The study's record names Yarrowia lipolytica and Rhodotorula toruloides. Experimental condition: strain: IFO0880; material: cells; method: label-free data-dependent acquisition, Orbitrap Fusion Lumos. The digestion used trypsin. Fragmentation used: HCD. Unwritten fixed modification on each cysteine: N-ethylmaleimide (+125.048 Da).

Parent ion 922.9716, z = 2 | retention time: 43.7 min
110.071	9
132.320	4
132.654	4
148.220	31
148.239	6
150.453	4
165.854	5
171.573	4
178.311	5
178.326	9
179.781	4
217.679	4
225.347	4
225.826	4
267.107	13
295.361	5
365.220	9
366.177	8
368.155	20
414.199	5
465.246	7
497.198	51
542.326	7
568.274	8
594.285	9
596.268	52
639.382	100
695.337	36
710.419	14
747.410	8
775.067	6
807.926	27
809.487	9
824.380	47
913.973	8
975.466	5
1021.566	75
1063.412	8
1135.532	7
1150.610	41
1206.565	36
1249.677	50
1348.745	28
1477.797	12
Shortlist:
  TEHEVVEPDVAPPAVQK (near certain)
Mass error: -1.6 ppm
Share of listed intensity explained: 83%
Bond coverage: 10 of 16
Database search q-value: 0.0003
Precursor neutral mass: 1843.929 Da
Residues the ladder does not order: T1-E2, P8-D9, P13-K17
Annotated peaks: y_5 (542.326); y_6 (639.382); y_7 (710.419); y_8 (809.487); y_10 (1021.566); y_11 (1150.610); y_12 (1249.677); y_13 (1348.745); y_14 (1477.797); y_15++ (807.926); b_3 (368.155); b_4 (497.198); b_5 (596.268); b_6 (695.337); b_7 (824.380); b_10 (1135.532); b_11 (1206.565); a_5 (568.274); precursor-H2O++ (913.973); int(EH) (267.107); int(VAPP) (365.220); int(HEV) (366.177); int(HEVV) (465.246); immonium H (110.071)